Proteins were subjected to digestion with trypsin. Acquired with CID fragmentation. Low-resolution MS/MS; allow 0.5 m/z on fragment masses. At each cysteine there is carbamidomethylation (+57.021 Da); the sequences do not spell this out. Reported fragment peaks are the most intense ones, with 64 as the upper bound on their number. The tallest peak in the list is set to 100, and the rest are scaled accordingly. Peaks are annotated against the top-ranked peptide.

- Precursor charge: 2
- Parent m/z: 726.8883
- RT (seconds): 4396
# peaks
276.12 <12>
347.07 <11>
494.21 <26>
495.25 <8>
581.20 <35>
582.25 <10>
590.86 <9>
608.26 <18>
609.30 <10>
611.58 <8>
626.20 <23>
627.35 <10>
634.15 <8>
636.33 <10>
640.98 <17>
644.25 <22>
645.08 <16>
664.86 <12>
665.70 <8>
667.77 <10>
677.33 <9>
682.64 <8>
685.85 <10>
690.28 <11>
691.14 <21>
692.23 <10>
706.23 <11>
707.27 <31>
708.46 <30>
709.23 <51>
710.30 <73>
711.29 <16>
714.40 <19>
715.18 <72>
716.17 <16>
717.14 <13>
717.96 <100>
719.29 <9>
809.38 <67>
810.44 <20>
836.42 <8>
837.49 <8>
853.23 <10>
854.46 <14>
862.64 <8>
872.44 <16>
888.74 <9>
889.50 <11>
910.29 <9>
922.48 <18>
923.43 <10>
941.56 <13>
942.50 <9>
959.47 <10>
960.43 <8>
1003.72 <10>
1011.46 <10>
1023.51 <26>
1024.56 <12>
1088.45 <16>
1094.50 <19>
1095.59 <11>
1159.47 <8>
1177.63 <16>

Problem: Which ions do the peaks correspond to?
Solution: 276.12 [y2] | 347.07 [y3] | 494.21 [y4] | 581.20 [y5] | 710.30 [y6] | 809.38 [y7] | 922.48 [y8] | 1023.51 [y9] | 1094.50 [y10] | 640.98 [y12(2+)] | 644.25 [b7] | 872.44 [b9] | 959.47 [b10] | 1177.63 [b12] | 854.46 [b9-H2O] | 1088.45 [b11-H2O] | 1159.47 [b12-H2O] | 717.96 [precursor-H2O(2+)] | 495.25 [y4 13C] | 582.25 [y5 13C] | 711.29 [y6 13C] | 810.44 [y7 13C] | 923.43 [y8 13C] | 1024.56 [y9 13C] | 1095.59 [y10 13C]

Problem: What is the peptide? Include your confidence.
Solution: TASVATLVESFATR
Estimated confidence: near certain